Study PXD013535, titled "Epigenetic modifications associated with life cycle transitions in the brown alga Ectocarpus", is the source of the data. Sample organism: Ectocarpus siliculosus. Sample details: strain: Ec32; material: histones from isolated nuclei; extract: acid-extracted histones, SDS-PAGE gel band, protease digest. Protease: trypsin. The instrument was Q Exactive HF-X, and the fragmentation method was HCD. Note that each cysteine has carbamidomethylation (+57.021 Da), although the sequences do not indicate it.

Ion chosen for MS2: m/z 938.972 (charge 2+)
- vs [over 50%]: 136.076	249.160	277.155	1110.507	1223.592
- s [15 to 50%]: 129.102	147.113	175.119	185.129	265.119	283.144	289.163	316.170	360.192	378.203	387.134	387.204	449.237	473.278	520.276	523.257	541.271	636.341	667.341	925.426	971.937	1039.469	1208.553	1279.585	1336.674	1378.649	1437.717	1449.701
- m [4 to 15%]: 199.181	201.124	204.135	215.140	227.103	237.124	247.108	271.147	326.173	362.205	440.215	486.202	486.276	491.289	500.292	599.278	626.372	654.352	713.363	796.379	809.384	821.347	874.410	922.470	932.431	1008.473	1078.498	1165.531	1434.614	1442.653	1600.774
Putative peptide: YLYTLIANEEFASSAGK
ID confidence: 99%
Alternatives: none close
Mods: none
Share of listed intensity explained: 64%
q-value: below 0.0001
Residues the ladder does not order: Y1-L2, S14-A15
Assigned peaks: 129.102 (y1-H2O); 136.076 (immonium Y); 147.113 (y1); 185.129 (int(IA)); 204.135 (y2); 215.140 (int(TL)); 237.124 (int(YT-CO)); 247.108 (int(YT-H2O)); 249.160 (a2); 265.119 (int(YT)); 277.155 (b2); 360.192 (int(LYT-H2O)); 362.205 (y4); 378.203 (int(LYT)); 440.215 (b3); 449.237 (y5); 491.289 (int(LYTL)); 520.276 (y6); 523.257 (b4-H2O); 541.271 (b4); 636.341 (b5-H2O); 654.352 (b5); 667.341 (y7); 796.379 (y8); 925.426 (y9); 1039.469 (y10); 1110.507 (y11); 1223.592 (y12); 1336.674 (y13); 1437.717 (y14); 1600.774 (y15)